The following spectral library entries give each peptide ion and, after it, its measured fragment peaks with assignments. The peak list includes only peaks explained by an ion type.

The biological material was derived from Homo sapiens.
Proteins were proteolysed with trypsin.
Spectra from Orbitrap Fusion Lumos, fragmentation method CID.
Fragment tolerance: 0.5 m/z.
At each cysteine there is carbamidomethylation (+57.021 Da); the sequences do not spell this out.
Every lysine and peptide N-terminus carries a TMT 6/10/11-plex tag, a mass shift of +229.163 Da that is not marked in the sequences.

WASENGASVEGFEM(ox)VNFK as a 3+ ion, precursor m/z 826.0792
1. m/z 376.29 (303) y1
2. m/z 487.36 (61) b2
3. m/z 523.34 (313) y2
4. m/z 557.36 (169) b9-H2O²⁺ or b3-NH3
5. m/z 608.94 (107) y8²⁺
6. m/z 619.37 (106) y3-H2O
7. m/z 630.96 (112) b10²⁺
8. m/z 637.47 (572) y3
9. m/z 659.53 (117) b11²⁺
10. m/z 673.44 (111) y9²⁺
11. m/z 732.99 (116) b12²⁺
12. m/z 736.50 (164) y4
13. m/z 797.41 (89) b13²⁺
14. m/z 862.14 (72) b14-H2O²⁺
15. m/z 870.93 (210) b14²⁺
16. m/z 883.59 (129) y5
17. m/z 911.60 (68) b15-H2O²⁺
18. m/z 920.56 (281) b15²⁺
19. m/z 945.55 (258) b7
20. m/z 977.53 (80) b16²⁺
21. m/z 994.58 (127) y6-H2O
22. m/z 1012.67 (152) y6
23. m/z 1014.57 (101) b8-H2O
24. m/z 1032.57 (103) b8
25. m/z 1051.08 (999) b17²⁺
26. m/z 1131.67 (269) b9
27. m/z 1216.68 (141) y8
28. m/z 1260.74 (315) b10
29. m/z 1317.63 (94) b11
30. m/z 1345.73 (98) y9
31. m/z 1464.83 (108) b12
32. m/z 1593.81 (59) b13
Estimated confidence: secure, 99%

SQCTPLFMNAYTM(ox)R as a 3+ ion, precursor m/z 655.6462
1. m/z 402.27 (135) b5²⁺
2. m/z 423.27 (217) y3
3. m/z 451.72 (113) y7²⁺
4. m/z 458.77 (223) b6²⁺
5. m/z 525.35 (181) y8²⁺
6. m/z 532.35 (584) b7²⁺
7. m/z 568.40 (56) y4-H2O
8. m/z 586.32 (480) y4
9. m/z 597.87 (233) b8²⁺
10. m/z 630.14 (395) y10²⁺
11. m/z 645.97 (74) b9-H2O²⁺
12. m/z 690.38 (999) b10²⁺
13. m/z 706.39 (333) b4
14. m/z 754.41 (58) y6-NH3
15. m/z 771.67 (600) b11²⁺
16. m/z 822.61 (83) b12²⁺
17. m/z 885.41 (98) y7-NH3
18. m/z 902.46 (208) y7
19. m/z 916.56 (324) b6
20. m/z 1049.56 (151) y8
21. m/z 1063.61 (175) b7
22. m/z 1259.66 (74) y10
Estimated confidence: secure, 99%

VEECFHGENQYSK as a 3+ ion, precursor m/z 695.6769
1. m/z 376.37 (157) y1
2. m/z 458.34 (121) b2
3. m/z 463.35 (575) y2
4. m/z 464.37 (196) y2 iso1
5. m/z 516.51 (556) b6²⁺
6. m/z 545.09 (399) b7²⁺
7. m/z 596.64 (458) y8²⁺
8. m/z 609.60 (999) b8²⁺
9. m/z 626.45 (712) y3
10. m/z 627.45 (315) y3 iso1
11. m/z 666.63 (688) b9²⁺
12. m/z 730.36 (373) b10²⁺
13. m/z 737.49 (94) y4-NH3
14. m/z 747.37 (170) b4
15. m/z 748.41 (93) b4 iso1
16. m/z 754.44 (238) y4
17. m/z 755.49 (152) y4 iso1
18. m/z 812.30 (441) b11²⁺
19. m/z 868.56 (399) y5
20. m/z 869.53 (250) y5 iso1
21. m/z 894.54 (467) b5
22. m/z 997.52 (96) y6
23. m/z 1031.49 (183) b6
24. m/z 1037.58 (77) y7-NH3
25. m/z 1054.61 (339) y7
Estimated confidence: secure, 99%

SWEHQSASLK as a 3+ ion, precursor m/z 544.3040
1. m/z 376.34 (435) y1
2. m/z 377.35 (125) y1 iso1
3. m/z 385.10 (499) b4²⁺
4. m/z 432.07 (114) y6²⁺
5. m/z 449.54 (999) b5²⁺
6. m/z 489.42 (170) y2
7. m/z 493.12 (512) b6²⁺
8. m/z 500.50 (59) y7²⁺
9. m/z 528.72 (669) b7²⁺
10. m/z 572.14 (210) b8²⁺
11. m/z 576.44 (393) y3
12. m/z 577.41 (192) y3 iso1
13. m/z 632.39 (141) b3
14. m/z 647.53 (175) y4
15. m/z 734.56 (341) y5
16. m/z 769.42 (251) b4
Estimated confidence: secure, 99%

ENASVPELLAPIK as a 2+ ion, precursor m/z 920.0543
1. m/z 376.29 (177) y1
2. m/z 473.36 (55) b2
3. m/z 489.53 (21) y2
4. m/z 544.25 (59) b3
5. m/z 586.48 (596) y3
6. m/z 613.41 (53) b4-H2O
7. m/z 631.40 (288) b4
8. m/z 657.53 (191) y4
9. m/z 702.45 (103) a5
10. m/z 712.40 (208) b5-H2O
11. m/z 730.46 (662) b5
12. m/z 731.37 (41) b5 iso1
13. m/z 770.63 (77) y5
14. m/z 883.73 (67) y6
15. m/z 911.35 (95) precursor-H2O²⁺
16. m/z 956.57 (82) b7
17. m/z 1069.64 (98) b8
18. m/z 1109.81 (999) y8
19. m/z 1110.99 (55) y8 iso1
20. m/z 1182.72 (215) b9
21. m/z 1208.89 (83) y9
22. m/z 1253.77 (343) b10
23. m/z 1254.68 (34) b10 iso1
24. m/z 1295.90 (71) y10
25. m/z 1366.94 (40) y11
26. m/z 1463.90 (105) b12
27. m/z 1480.97 (40) y12
Estimated confidence: secure, 99%